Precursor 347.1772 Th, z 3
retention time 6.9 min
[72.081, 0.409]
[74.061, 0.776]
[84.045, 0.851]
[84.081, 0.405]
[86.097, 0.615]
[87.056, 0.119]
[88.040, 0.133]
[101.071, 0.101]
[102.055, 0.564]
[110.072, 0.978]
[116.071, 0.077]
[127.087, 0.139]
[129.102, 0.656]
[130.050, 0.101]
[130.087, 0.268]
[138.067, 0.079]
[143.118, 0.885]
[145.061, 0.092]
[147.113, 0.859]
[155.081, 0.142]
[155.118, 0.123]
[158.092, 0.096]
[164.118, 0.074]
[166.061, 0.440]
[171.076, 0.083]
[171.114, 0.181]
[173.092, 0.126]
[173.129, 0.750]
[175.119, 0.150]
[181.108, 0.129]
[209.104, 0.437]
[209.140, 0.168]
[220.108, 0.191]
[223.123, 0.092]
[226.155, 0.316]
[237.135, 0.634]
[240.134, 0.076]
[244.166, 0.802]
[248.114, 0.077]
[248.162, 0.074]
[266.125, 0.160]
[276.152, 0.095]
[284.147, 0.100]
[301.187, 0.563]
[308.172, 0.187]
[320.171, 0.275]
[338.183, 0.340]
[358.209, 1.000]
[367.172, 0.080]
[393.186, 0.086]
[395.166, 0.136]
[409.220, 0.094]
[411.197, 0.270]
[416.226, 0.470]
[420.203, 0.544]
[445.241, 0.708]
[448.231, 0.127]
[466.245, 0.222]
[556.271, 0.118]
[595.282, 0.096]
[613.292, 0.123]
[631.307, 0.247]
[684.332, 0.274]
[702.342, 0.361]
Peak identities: 147.113 -> y1 | 74.061 -> y1^2 | 244.166 -> y2 | 301.187 -> y3 | 358.209 -> y4 | 445.241 -> y5 | 223.123 -> y5^2 | 631.307 -> y7 | 702.342 -> y8 | 420.203 -> y9^2 | 338.183 -> b3 | 409.220 -> b4 | 466.245 -> b5 | 595.282 -> b6 | 129.102 -> y1-18 | 130.087 -> y1-17 | 226.155 -> y2-18 | 556.271 -> y6-18 | 613.292 -> y7-18 | 684.332 -> y8-18 | 411.197 -> y9-18^2 | 320.171 -> b3-18 | 448.231 -> b5-18 | 173.129 -> a2 | 127.087 -> internal GP-28 | 145.061 -> internal SG | 155.081 -> internal GP | 181.108 -> internal HA-28 | 209.104 -> internal HA | 209.140 -> internal VH-28 | 237.135 -> internal VH | 266.125 -> internal HAG | 308.172 -> internal VHA | 395.166 -> internal HAGE | 72.081 -> imm V | 84.045 -> imm E-18 | 84.081 -> imm K-17 | 102.055 -> imm E | 110.072 -> imm H
Best hit: TVHAGESGGPK (very strong)
Modified residues: none
Formula: C43H70N14O16
Monoisotopic mass: 1038.5094 Da
Explained intensity: 77%
Cleavages seen: 9 of 10
Source protein: adenosine deaminase (adah-1, H2KYI5)
Protein's organism: Caenorhabditis elegans
Observed mass: 1038.510 Da

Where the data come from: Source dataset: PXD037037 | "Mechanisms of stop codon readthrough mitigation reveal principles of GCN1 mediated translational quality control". Species listed for the study: Caenorhabditis elegans and Homo sapiens. The protein sample was treated with trypsin for digestion. Instrument = Q Exactive HF; fragmentation = HCD.